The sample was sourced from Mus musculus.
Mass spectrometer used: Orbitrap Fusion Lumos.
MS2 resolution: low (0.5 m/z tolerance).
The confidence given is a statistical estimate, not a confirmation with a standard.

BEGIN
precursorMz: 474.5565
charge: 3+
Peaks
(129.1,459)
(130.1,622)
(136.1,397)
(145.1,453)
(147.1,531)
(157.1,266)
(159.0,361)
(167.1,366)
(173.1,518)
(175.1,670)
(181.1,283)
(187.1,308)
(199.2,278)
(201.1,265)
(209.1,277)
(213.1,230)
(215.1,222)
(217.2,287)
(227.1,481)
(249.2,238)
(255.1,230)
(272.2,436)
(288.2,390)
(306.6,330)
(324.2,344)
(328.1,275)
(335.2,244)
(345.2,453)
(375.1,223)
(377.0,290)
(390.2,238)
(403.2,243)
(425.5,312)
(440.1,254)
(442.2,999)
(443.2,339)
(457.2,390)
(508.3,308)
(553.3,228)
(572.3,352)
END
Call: TADSVS(ph)PLEPPTK (confidence 85%)
Mods: phosphorylation on S6; Formula: C58H97N14O25P; Theoretical neutral mass: 1420.6487 Da; Precursor mass error: -0.7 ppm; Matched intensity: 28%; Cleavages seen: 5 of 12; From protein: Synergin gamma (Synrg, Q5SV85); Order not shown by the fragments: T1-A2, V5-P10, P11-T12
Assignments: y1 (147.1), b2 (173.1), y1-H2O (129.1), a2 (145.1), y3 (345.2), b6-H3PO4++ (272.2), b3 (288.2), y3-NH3 (328.1), y5-H2O (553.3), b4 (375.1)